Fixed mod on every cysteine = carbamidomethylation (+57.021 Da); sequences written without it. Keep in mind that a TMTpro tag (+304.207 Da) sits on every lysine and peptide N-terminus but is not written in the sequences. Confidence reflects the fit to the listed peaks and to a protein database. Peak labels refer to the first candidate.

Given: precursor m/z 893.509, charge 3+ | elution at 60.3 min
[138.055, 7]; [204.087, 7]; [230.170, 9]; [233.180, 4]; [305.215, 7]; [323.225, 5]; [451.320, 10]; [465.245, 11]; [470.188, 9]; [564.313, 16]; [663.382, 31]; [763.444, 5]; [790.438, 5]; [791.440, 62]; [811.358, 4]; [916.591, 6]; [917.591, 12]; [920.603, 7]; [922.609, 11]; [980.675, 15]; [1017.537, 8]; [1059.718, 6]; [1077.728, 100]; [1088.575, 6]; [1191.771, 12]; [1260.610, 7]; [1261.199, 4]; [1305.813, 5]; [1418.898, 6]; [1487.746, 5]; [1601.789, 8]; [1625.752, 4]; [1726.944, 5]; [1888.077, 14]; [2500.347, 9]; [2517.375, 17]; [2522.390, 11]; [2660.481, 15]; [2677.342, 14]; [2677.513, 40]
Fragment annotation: {"451.320": "y1 +K", "980.675": "y3 +PK", "1077.728": "y4 +P", "1191.771": "y5 +N", "1305.813": "y6 +N", "1418.898": "y7 +L", "1888.077": "y12", "465.245": "b1 +C", "564.313": "b2 +V", "663.382": "b3 +V", "791.440": "b4 +Q", "1017.537": "b6 +PE", "1088.575": "b7 +A", "1260.610": "b9 +GD", "1487.746": "b11 +LN", "1601.789": "b12 +N", "1059.718": "y4-H2O", "763.444": "a4", "470.188": "internal PEAGD", "305.215": "tag ion"}
Proposed sequence: CVVQPEAGDLNNPPKK
Confidence: almost certain, 99%
Monoisotopic mass: 2677.5043 Da
Explained intensity: 64%
Backbone bonds with an ion: 12 of 15
Organism: Rattus norvegicus
Order taken from the database: P5-E6, G8-D9, P14-K15

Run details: The sample under study is from Rattus norvegicus. Conditions of this sample: material: hippocampus; time: young adult (8 weeks old at start); tmt mix: ethanol gavage and water gavage rats; fraction: 5. enzyme=trypsin. The mass spectrometer was Q Exactive HF.